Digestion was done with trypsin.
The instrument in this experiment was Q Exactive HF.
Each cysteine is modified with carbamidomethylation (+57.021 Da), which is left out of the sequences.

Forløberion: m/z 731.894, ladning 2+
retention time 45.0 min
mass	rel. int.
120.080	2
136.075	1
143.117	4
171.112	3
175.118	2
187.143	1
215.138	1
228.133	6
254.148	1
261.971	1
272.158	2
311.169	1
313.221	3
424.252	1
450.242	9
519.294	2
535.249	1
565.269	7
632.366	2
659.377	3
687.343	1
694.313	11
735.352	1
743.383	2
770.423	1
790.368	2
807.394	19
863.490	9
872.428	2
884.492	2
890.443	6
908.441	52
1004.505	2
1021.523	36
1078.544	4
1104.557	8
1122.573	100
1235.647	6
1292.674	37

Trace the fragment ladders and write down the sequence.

The neutral mass calculated from the precursor m/z 731.894 and charge 2+ is 1461.773 Da.

y series, C-terminal end first, starting from the mass of water plus a proton (19.018):
y1 175.118: +156.100 = R
y3 450.242: +275.124 = a gap that may be F + Q, or K + M(+15.99) (this step gives no order)
y4 565.269: +115.027 = D
y5 694.313: +129.044 = E
y6 807.394: +113.081 = L/I
y7 908.441: +101.047 = T
y8 1021.523: +113.082 = L/I
y9 1122.573: +101.050 = T
y10 1235.647: +113.074 = L/I
y11 1292.674: +57.027 = G
The gap from the last y ion to the whole peptide (MH+) is 170.11, which corresponds to a gap that may be A + V, or G + L/I (this step gives no order)

The b ladder begins at 1.007 (a proton) and is read from the N-terminus:
b2 171.112: +170.105 = a gap that may be A + V, or G + L/I (this step gives no order)
b3 228.133: +57.021 = G

Putting the steps together: {170.105}GLTLTLED{275.124}R. This is not a full sequence. L is written for L/I.

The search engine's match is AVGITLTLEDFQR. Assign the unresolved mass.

170.105 Da is AV, whose residues add up to 170.106.
275.124 Da is FQ, whose residues add up to 275.127.
Total: 1461.783 Da calculated, 1461.773 Da from the precursor.

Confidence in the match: 99%
Annotated peaks: y1 (175.118), y3 (450.242), y4 (565.269), y5 (694.313), y6 (807.394), y7 (908.441), y8 (1021.523), y9 (1122.573), y10 (1235.647), y11 (1292.674), b2 (171.112), b3 (228.133), y6-NH3 (790.368), y8-NH3 (1004.505), y9-H2O (1104.557), b5-H2O (424.252), a2 (143.117), int IT-CO (187.143), int IT (215.138), int GIT-H2O (254.148), int GIT (272.158), F immonium (120.080)